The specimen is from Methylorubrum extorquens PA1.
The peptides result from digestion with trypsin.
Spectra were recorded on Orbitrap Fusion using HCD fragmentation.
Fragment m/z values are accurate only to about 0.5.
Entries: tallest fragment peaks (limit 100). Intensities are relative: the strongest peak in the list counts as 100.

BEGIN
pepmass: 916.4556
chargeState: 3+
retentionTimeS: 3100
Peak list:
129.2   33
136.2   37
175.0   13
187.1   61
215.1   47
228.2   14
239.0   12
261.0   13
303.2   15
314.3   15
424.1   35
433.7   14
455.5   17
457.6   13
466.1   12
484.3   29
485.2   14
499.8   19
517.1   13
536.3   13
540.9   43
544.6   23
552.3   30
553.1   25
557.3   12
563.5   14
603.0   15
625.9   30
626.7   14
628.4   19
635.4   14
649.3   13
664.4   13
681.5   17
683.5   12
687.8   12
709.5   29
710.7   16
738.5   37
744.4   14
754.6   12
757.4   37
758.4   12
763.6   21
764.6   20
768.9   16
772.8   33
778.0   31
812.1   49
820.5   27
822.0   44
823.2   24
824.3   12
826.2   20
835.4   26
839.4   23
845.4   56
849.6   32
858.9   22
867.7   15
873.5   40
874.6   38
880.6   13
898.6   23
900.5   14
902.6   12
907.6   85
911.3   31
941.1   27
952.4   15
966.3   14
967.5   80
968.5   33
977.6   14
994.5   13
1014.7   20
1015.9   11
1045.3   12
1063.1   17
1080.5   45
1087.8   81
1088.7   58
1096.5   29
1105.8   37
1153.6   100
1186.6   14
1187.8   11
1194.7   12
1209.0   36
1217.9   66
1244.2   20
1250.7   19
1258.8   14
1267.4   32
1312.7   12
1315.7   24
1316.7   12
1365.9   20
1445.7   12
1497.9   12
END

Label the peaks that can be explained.
| m/z | ion |
|---|---|
| 129.2 | y1-H2O |
| 136.2 | imm. Y |
| 187.1 | a2 |
| 215.1 | b2 |
| 314.3 | b3 |
| 424.1 | y3 |
| 484.3 | y8²⁺ |
| 540.9 | y9²⁺ |
| 552.3 | y4 |
| 557.3 | b5 |
| 625.9 | y11²⁺ |
| 664.4 | y5-NH3 |
| 681.5 | y5 |
| 738.5 | y6 |
| 778.0 | b13²⁺ |
| 812.1 | y20³⁺ |
| 822.0 | y14²⁺ |
| 845.4 | y21³⁺ |
| 849.6 | b7 |
| 967.5 | y8 |
| 968.5 | y8 13C |
| 977.6 | b8 |
| 1014.7 | y17²⁺ |
| 1080.5 | y9 |
| 1105.8 | b9 |
| 1153.6 | y19²⁺ |
| 1217.9 | y20²⁺ |
| 1244.2 | b21²⁺ |
| 1250.7 | y11 |
| 1267.4 | y21²⁺ |
| 1365.9 | y12 |
| 1497.9 | b12 |

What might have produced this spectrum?
1) TLVKDYEQQYNDGLITQGEKYNK - 99%

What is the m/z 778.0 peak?
At m/z 778.0: b13²⁺, corresponding to the first 13 residues (TLVKDYEQQYNDG), charge 2+.